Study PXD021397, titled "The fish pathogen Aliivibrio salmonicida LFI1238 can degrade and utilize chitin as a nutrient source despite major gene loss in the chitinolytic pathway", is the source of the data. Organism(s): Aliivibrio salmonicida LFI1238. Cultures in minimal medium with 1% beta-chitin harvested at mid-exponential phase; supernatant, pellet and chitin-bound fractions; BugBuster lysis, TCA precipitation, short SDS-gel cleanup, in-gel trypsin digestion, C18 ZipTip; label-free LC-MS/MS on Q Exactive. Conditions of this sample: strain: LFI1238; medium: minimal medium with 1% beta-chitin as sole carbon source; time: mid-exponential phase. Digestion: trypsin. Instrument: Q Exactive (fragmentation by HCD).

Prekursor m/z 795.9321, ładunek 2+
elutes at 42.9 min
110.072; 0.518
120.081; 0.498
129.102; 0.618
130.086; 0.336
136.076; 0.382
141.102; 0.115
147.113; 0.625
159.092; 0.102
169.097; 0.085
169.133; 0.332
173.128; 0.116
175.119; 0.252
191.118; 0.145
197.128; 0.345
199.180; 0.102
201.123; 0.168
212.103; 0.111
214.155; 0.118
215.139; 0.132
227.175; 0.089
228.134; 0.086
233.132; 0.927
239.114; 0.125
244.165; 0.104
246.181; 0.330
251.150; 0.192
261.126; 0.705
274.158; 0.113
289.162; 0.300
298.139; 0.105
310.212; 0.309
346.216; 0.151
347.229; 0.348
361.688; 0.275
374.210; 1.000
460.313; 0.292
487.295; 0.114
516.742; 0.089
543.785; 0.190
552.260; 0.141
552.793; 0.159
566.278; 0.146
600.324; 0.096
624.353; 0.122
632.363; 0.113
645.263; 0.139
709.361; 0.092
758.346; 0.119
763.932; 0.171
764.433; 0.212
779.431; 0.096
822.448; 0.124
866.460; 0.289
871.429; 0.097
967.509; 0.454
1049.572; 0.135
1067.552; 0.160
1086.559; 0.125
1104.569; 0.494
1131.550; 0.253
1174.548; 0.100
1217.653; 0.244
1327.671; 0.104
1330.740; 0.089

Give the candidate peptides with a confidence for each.
M(+15.99)IILHTSFGDITVK
Estimated probability: 99%

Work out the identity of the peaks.
110.072	imm H
120.081	imm F
129.102	y1-18
130.086	y1-17
147.113	y1
173.128	int. TV-28
197.128	b2-64
199.180	int. II-28
201.123	int. TV
215.139	int. IT
227.175	int. II
233.132	a2
239.114	int. HT
246.181	y2
251.150	int. LH
261.126	b2
310.212	b3-64
346.216	a3
347.229	y3
374.210	b3
460.313	y4
487.295	b4
543.785	y10-18^2
552.793	y10^2
566.278	b10^2
600.324	y11-18^2
624.353	b5
632.363	y6
763.932	prec-64^2
764.433	prec-64^2 13C
779.431	y7
866.460	y8
967.509	y9
1067.552	b10-64
1086.559	y10-18
1104.569	y10
1131.550	b10
1217.653	y11
1327.671	b12-18
1330.740	y12